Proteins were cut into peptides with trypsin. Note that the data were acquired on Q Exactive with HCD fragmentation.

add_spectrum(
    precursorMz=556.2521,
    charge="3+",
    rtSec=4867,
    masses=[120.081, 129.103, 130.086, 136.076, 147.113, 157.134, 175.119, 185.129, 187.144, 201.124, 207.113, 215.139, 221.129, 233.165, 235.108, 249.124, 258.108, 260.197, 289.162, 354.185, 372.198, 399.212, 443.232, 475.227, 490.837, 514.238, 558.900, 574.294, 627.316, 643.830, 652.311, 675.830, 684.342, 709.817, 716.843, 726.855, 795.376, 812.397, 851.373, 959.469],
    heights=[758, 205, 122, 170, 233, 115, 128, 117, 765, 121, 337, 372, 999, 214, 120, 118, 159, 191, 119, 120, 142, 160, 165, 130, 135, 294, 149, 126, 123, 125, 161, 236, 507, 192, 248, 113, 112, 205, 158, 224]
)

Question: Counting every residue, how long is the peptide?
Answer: Length: 15 residues.

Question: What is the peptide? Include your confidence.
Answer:
1) TFDGESAFQGIDSHR, probability 0.99

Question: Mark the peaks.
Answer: [(120.081, "immonium F"), (175.119, "y(1)"), (221.129, "a(2)"), (249.124, "b(2)"), (399.212, "y(3)"), (514.238, "y(4)"), (627.316, "y(5)"), (652.311, "y(12)^2+"), (684.342, "y(6)"), (709.817, "y(13)^2+"), (795.376, "y(7)-17"), (812.397, "y(7)"), (959.469, "y(8)")]

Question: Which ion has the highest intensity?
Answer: Identity of m/z 221.129: a(2) - the first 2 residues (TF), charge 1+, minus CO.

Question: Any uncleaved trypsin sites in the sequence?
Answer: Count: 0.

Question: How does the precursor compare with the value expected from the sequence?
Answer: The calculated value is m/z 556.2534, and the resulting error is -2.3 ppm.